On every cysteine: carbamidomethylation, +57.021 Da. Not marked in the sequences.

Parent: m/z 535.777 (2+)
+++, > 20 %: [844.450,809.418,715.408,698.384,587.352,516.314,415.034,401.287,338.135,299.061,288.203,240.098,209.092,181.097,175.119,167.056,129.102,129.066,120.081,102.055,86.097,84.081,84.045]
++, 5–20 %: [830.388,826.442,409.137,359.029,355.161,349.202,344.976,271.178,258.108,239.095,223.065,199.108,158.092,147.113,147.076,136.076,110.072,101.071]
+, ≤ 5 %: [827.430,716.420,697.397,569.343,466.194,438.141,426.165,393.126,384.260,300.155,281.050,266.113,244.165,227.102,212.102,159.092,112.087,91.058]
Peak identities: Imm-E-H2O at 84.045 | Imm-L/I at 86.097 | Imm-Q at 101.071 | a1 at 102.055 | Imm-R-NH3 at 112.087 | y1-NH3 at 158.092 | y1 at 175.119 | a2 at 199.108 | b2-H2O at 209.092 | b2 at 227.102 | internal EQ-H2O at 240.098 | internal EQ at 258.108 | y2-NH3 at 271.178 | y2 at 288.203 | internal ADL at 300.155 | b3-H2O at 338.135 | y6-H2O++ at 349.202 | internal PEQ at 355.161 | y3-NH3 at 384.260 | y3 at 401.287 | b4-H2O at 466.194 | y4 at 516.314 | y5-H2O at 569.343 | y5 at 587.352 | y6-H2O at 697.397 | y6-NH3 at 698.384 | y6 at 715.408 | y7-H2O at 826.442 | y7-NH3 at 827.430 | y7 at 844.450
Likeliest peptide: EPEQADLIR (0.99)
Mods: none
Chemical formula: C45H75N13O17
Calculated monoisotopic mass: 1069.5404 Da
Backbone bonds with an ion: 7 of 8
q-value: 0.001
Neutral mass: 1069.539 Da

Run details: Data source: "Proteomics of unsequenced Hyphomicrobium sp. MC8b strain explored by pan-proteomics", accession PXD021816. The specimen is from Hyphomicrobium sp. MC8b. Sample conditions: strain: MC8b; material: cells; medium: mineral minimal medium; time: exponential phase; genome: PRJEB40967. Protein cleavage by trypsin. Instrument = Q Exactive HF.